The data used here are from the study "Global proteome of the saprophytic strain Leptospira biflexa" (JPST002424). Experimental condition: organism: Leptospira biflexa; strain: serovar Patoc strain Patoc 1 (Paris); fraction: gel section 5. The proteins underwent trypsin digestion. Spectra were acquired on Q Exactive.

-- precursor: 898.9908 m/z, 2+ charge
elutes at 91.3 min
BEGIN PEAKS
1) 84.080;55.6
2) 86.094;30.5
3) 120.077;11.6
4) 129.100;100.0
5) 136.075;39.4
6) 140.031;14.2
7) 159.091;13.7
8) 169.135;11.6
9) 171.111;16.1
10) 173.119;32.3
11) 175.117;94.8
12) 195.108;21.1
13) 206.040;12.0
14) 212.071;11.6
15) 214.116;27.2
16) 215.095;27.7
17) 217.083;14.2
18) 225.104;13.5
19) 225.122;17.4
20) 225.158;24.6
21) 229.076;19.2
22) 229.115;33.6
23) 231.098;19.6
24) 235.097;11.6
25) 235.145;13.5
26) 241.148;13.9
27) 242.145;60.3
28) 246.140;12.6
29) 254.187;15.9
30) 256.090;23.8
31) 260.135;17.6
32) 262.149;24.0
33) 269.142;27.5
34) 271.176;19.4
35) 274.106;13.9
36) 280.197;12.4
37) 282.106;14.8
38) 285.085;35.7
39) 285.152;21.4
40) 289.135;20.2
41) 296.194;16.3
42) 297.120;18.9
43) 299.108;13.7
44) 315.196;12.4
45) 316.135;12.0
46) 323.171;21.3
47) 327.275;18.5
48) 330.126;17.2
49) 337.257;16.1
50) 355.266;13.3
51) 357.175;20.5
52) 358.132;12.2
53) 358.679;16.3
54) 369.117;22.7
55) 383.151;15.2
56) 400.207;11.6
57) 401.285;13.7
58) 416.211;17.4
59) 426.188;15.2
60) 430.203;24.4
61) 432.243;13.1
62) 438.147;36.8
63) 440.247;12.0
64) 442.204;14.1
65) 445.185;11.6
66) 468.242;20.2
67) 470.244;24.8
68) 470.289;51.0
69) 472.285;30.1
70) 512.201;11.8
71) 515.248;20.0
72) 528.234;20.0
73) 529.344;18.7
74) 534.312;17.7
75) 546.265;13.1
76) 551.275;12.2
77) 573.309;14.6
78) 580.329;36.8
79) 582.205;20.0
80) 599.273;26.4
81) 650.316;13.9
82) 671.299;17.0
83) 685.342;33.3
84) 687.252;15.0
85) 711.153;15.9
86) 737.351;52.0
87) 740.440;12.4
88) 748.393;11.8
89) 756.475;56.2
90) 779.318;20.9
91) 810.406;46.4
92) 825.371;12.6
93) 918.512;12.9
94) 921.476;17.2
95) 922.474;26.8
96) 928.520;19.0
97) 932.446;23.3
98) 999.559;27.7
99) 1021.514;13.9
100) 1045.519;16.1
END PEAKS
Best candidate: KLLDQAEAGDNIGALLR [0.99]
Mods: none | Formula: C77H133N23O26 | Explained intensity: 21% | Backbone bonds with an ion: 8 of 16 | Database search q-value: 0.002 | Neutral mass: 1795.967 Da | Order not shown by the fragments: K1-L3, Q5-E7, G9-D10, N11-I12, G13-A14
Explained peaks:
mz,ion
84.08,imm. K-NH3
86.09,imm. L/I
175.12,y1
225.16,b2-NH3
271.18,y2-NH3
327.28,a3
337.26,b3-H2O
355.27,b3
401.29,y3
470.29,b4
529.34,y5
756.48,y7
928.52,y9
999.56,y10